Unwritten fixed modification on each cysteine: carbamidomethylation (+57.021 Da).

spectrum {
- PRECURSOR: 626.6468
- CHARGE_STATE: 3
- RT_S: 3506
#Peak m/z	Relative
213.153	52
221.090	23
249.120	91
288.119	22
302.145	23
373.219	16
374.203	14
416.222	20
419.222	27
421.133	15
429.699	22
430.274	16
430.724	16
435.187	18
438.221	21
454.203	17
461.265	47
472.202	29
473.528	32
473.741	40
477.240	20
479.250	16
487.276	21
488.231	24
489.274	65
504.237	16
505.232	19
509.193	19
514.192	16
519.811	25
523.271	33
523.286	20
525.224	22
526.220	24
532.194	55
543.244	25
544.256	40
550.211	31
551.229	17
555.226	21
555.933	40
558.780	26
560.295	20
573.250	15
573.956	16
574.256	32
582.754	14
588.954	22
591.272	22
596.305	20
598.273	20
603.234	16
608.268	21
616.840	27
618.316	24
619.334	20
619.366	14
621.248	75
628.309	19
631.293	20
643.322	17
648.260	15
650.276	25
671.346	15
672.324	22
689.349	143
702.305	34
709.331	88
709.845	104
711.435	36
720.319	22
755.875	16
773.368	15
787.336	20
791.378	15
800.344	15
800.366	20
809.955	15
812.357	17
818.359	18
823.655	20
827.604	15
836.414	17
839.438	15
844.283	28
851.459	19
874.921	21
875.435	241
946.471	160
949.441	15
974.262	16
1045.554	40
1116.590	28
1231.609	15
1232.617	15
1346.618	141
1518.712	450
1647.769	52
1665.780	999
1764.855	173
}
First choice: IVFSAEDAVEWAARGEK
Estimated probability: 99%
Competing matches: none close
Neutral mass: 1876.919 Da
Order not shown by the fragments: S4-E6, E10-A13, R14-K17
Fragment matches:
- 288.119: SAE internal
- 435.187: FSAE internal
- 473.741: y8^2+
- 489.274: y4
- 523.271: y9^2+
- 555.933: y15^3+
- 588.954: y16^3+
- 672.324: y12-17^2+
- 946.471: y8
- 1045.554: y9
- 1116.590: y10
- 1231.609: y11
- 1232.617: y11 isotope
- 1518.712: y14
- 1647.769: y15-18
- 1665.780: y15
- 1764.855: y16

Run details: Protease for the digest: trypsin.